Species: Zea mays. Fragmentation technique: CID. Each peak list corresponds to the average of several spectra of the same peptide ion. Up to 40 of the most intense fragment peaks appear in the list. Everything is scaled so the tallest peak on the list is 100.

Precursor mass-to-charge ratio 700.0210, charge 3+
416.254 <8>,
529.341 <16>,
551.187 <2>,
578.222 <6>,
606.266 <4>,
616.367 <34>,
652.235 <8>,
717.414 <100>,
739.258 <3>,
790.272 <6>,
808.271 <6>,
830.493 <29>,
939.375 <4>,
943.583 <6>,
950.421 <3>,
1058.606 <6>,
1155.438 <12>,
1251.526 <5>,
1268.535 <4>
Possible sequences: {"FNC[Carbamidomethyl]ETSSLTDLITSILQR": 0.99}
Mods: carbamidomethylation on C3
Chemical formula: C89H148N24O32S
Matched intensity: 93%
Bond coverage: 11 of 17
Stretches of unproven order: F1-E4, S7-L8, L16-R18
Fragment ions:
y3	416.254
y4	529.341
b4	551.187
y5	616.367
b5	652.235
y6	717.414
b6	739.258
b7-18	808.271
y7	830.493
b8	939.375
y8	943.583
y9	1058.606
b10	1155.438
b11-17	1251.526
b11	1268.535